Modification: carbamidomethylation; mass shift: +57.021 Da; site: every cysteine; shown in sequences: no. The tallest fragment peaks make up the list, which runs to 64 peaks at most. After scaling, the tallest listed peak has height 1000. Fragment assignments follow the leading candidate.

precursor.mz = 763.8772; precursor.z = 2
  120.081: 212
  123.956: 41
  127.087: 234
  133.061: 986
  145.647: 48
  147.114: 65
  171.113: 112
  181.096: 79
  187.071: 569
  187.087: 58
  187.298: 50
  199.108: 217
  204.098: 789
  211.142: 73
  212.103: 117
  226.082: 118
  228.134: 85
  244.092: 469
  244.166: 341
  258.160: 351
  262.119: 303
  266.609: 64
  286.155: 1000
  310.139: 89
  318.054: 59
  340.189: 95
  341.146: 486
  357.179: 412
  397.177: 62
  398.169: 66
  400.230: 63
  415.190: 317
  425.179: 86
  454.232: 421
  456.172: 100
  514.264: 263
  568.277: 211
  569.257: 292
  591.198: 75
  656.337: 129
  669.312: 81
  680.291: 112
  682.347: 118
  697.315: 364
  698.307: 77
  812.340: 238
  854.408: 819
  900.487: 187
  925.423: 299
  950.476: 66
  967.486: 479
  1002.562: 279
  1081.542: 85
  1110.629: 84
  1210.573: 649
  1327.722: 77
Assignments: 133.061: y1+; 204.098: y2+; 286.155: b2+; 514.264: b4+; 854.408: b7+; 967.486: b8+; 1081.542: b9+; 1210.573: b10+; 187.071: y2-NH3+; 950.476: b8-NH3+; 258.160: a2+; 212.103: internal-PN; 226.082: internal-NE-H2O; 228.134: internal-IN; 244.092: internal-NE; 341.146: internal-PNE; 357.179: internal-NEI; 454.232: internal-PNEI; 456.172: internal-DPNE; 568.277: internal-PNEIN; 697.315: internal-PNEINE
Interpretation: VWLDPNEINEIAN
Chance of being right: 99%
Runners-up: none
Mass error: -0.9 ppm; Explained intensity: 65%; Bond coverage: 8 of 12; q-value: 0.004; Precursor neutral mass: 1525.740 Da

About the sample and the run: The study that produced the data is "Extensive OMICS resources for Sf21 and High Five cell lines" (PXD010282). Organisms in this study: Spodoptera frugiperda and Trichoplusia ni. The sample: strain: High Five; material: cells; extract: tryptic peptides, high pH reversed-phase prefractionated; method: MaxQuant Andromeda peak list, HCD FTMS. Proteins were cut into peptides with trypsin. Where isotope peaks gave a fragment's charge, it was converted to its singly charged m/z.